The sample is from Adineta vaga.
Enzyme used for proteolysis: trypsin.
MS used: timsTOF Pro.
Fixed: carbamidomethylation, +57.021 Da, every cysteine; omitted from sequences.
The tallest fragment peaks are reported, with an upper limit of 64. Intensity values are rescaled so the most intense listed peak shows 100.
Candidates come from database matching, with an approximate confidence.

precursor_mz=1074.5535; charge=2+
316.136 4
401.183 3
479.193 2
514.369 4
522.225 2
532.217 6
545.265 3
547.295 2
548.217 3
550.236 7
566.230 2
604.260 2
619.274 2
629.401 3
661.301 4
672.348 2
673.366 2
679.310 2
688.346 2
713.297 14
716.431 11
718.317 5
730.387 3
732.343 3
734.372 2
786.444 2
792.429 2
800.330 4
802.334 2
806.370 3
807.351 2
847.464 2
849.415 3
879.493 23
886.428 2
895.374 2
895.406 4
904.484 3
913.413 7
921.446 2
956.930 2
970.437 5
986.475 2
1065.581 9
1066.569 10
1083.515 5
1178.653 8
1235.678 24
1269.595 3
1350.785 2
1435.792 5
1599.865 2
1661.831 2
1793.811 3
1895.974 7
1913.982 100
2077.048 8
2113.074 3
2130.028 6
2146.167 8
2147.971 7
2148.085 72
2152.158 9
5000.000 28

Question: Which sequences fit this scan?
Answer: AYPSMYSLGLWYSDLLLR
Match confidence: near certain

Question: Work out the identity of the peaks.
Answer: y16 at 1913.982, precursor at 2148.085, y10 at 1235.678, y7 at 879.493, b6 at 713.297, y6 at 716.431, y8 at 1065.581, y9 at 1178.653, y17 at 2077.048, y16-H2O at 1895.974, b8 at 913.413, b5 at 550.236, b5-H2O at 532.217, y12 at 1435.792, b9 at 970.437, b10 at 1083.515, y4 at 514.369, b8-H2O at 895.406, b7 at 800.330, y5 at 629.401, b4-H2O at 401.183, b11 at 1269.595, PSMYS internal at 566.230, PSMYSL internal at 679.310, YPSM internal at 479.193